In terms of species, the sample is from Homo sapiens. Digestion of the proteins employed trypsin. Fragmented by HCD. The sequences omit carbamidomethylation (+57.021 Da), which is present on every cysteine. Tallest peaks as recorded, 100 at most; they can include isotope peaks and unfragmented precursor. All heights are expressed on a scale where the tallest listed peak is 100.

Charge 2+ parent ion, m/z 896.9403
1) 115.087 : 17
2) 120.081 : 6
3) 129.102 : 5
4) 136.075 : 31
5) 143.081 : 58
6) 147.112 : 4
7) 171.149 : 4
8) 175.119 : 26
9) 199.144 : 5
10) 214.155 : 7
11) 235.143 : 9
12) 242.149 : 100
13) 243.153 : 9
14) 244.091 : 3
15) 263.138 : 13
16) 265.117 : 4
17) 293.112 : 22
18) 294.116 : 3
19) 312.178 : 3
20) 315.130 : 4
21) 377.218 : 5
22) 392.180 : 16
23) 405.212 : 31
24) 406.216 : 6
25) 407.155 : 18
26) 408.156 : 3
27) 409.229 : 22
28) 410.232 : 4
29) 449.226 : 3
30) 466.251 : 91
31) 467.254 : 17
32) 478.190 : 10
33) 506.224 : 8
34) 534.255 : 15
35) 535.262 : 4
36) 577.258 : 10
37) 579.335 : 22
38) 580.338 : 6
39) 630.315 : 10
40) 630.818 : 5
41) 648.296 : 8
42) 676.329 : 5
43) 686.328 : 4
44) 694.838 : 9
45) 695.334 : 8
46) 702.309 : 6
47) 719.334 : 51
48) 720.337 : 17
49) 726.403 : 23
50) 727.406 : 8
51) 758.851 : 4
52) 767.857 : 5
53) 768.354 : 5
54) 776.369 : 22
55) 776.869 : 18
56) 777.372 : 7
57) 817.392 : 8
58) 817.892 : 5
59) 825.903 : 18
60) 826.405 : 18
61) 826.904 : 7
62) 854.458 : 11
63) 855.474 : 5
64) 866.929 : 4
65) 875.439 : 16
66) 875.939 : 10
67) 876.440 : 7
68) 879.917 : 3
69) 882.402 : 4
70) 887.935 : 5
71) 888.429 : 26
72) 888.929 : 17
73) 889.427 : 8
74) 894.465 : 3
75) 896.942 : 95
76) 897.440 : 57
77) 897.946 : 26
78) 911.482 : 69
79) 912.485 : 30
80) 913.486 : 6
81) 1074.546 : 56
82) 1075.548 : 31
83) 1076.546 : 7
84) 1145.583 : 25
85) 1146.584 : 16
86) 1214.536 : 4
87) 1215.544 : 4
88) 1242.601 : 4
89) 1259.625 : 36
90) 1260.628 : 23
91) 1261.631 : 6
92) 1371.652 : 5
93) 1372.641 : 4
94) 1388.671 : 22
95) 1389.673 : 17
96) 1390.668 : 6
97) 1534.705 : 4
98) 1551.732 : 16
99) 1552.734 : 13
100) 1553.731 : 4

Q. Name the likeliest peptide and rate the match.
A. (+43.01)-VVYENAYGQFIGPHR - high

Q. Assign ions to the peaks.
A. 115.087 (a1) | 120.081 (immonium F) | 136.075 (immonium Y) | 143.081 (b1) | 175.119 (y1) | 214.155 (a2) | 235.143 (internal VY-CO) | 242.149 (b2) | 243.153 (b2+i) | 244.091 (internal EN) | 263.138 (internal VY) | 265.117 (internal YE-CO) | 293.112 (internal YE) | 294.116 (internal YE+i) | 312.178 (y2) | 315.130 (internal ENA) | 377.218 (a3) | 392.180 (internal VYE) | 405.212 (b3) | 406.216 (b3+i) | 407.155 (internal YEN) | 408.156 (internal YEN+i) | 409.229 (y3) | 410.232 (y3+i) | 449.226 (y4-NH3) | 466.251 (y4) | 467.254 (y4+i) | 478.190 (internal YENA) | 506.224 (internal VYEN) | 534.255 (b4) | 535.262 (b4+i) | 579.335 (y5) | 580.338 (y5+i) | 630.315 (y11^2) | 630.818 (y11^2+i) | 648.296 (b5) | 686.328 (y12-NH3^2) | 694.838 (y12^2) | 695.334 (y12^2+i) | 702.309 (b6-NH3) | 719.334 (b6) | 720.337 (b6+i) | 726.403 (y6) | 727.406 (y6+i) | 767.857 (y13-NH3^2) | 768.354 (y13-NH3^2+i) | 776.369 (y13^2) | 776.869 (y13^2+i) | 777.372 (y13^2+2i) | 817.392 (y14-NH3^2) | 817.892 (y14-NH3^2+i) | 825.903 (y14^2) | 826.405 (y14^2+i) | 826.904 (y14^2+2i) | 854.458 (y7) | 882.402 (b7) | 887.935 (parent-H2O^2) | 888.429 (parent-NH3^2) | 888.929 (parent-NH3^2+i) | 889.427 (parent-NH3^2+2i) | 896.942 (parent^2) | 897.440 (parent^2+i) | 897.946 (parent^2+2i) | 911.482 (y8) | 912.485 (y8+i) | 913.486 (y8+2i) | 1074.546 (y9) | 1075.548 (y9+i) | 1076.546 (y9+2i) | 1145.583 (y10) | 1146.584 (y10+i) | 1214.536 (b10) | 1215.544 (b10+i) | 1242.601 (y11-NH3) | 1259.625 (y11) | 1260.628 (y11+i) | 1261.631 (y11+2i) | 1371.652 (y12-NH3) | 1388.671 (y12) | 1389.673 (y12+i) | 1390.668 (y12+2i) | 1534.705 (y13-NH3) | 1551.732 (y13) | 1552.734 (y13+i) | 1553.731 (y13+2i)

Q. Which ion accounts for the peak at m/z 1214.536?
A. m/z 1214.536: b10, the first 10 residues (VVYENAYGQF), charge 1+.

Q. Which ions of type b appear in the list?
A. b1, b2, b3, b4, b5, b6, b7 and b10.

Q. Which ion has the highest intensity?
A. m/z: 242.149 | Ion: b2 | Description: the first 2 residues (VV), charge 1+

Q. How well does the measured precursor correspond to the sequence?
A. The computed m/z is 896.9419; the error is therefore -1.8 ppm.